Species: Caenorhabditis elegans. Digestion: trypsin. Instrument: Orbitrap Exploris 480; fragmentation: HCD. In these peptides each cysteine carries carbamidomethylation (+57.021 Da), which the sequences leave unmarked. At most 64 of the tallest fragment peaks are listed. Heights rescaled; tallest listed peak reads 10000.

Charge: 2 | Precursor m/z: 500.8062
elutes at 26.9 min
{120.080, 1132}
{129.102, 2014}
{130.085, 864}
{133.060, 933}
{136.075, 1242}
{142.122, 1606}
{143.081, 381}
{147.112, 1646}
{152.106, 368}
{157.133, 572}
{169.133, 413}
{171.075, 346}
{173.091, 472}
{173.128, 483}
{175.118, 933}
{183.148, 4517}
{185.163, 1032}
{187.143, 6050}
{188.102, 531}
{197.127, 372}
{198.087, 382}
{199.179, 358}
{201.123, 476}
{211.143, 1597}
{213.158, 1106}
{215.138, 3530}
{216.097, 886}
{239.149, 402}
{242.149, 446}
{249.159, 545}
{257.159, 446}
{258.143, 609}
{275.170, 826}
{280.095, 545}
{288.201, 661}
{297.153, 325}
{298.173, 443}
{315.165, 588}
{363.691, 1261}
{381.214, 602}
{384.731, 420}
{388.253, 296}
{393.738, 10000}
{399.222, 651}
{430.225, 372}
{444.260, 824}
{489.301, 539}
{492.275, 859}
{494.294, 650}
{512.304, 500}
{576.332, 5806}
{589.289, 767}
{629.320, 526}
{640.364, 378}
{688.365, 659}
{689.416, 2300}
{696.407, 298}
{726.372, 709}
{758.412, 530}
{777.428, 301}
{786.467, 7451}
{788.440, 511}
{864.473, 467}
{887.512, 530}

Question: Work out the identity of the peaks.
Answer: 147.112 [y1] | 275.170 [y2] | 388.253 [y3] | 489.301 [y4] | 576.332 [y5] | 689.416 [y6] | 786.467 [y7] | 393.738 [y7²⁺] | 887.512 [y8] | 444.260 [y8²⁺] | 215.138 [b2] | 512.304 [b5] | 129.102 [y1-H2O] | 130.085 [y1-NH3] | 257.159 [y2-H2O] | 258.143 [y2-NH3] | 384.731 [y7-H2O²⁺] | 197.127 [b2-H2O] | 494.294 [b5-H2O] | 187.143 [a2] | 173.128 [int(IS-CO)] | 183.148 [int(PI-CO)] | 201.123 [int(IS)] | 211.143 [int(PI)] | 242.149 [int(IQ)] | 298.173 [int(PIS)] | 399.222 [int(TPIS)] | 430.225 [int(STIQ)] | 640.364 [int(PISTIQ)]

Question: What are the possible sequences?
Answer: {"ITPISTIQK": 0.99}

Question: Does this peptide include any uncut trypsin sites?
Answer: No, none.